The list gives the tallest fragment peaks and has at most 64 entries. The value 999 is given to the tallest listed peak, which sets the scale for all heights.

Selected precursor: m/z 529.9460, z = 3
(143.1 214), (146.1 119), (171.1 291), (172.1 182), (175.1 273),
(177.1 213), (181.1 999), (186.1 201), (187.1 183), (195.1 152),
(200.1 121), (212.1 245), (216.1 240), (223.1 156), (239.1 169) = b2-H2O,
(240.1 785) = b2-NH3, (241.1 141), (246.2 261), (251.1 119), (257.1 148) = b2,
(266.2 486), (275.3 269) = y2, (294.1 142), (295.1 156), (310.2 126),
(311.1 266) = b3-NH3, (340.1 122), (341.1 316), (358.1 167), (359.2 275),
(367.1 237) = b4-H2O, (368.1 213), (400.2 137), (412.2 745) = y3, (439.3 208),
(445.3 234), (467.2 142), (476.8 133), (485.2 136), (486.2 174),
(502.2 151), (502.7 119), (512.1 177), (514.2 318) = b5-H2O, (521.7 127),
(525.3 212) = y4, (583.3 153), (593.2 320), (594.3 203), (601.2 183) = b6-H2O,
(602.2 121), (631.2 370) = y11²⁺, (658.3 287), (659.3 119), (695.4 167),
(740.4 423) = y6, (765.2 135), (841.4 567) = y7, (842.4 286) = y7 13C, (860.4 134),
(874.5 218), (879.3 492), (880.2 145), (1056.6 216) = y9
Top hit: QQAGFSQTSQIHKK
Certainty: 99%
Mods: none
Molecular formula: C68H110N22O22
Precursor error: -0.2 ppm
Cleavages seen: 8 of 13
Neutral mass: 1586.816 Da

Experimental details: The biological source of the sample is Escherichia coli. Sample conditions: material: cells. The protease used was trypsin. Data were collected on Orbitrap Fusion Lumos. Fragments were measured at unit resolution, so match them within 0.5 m/z.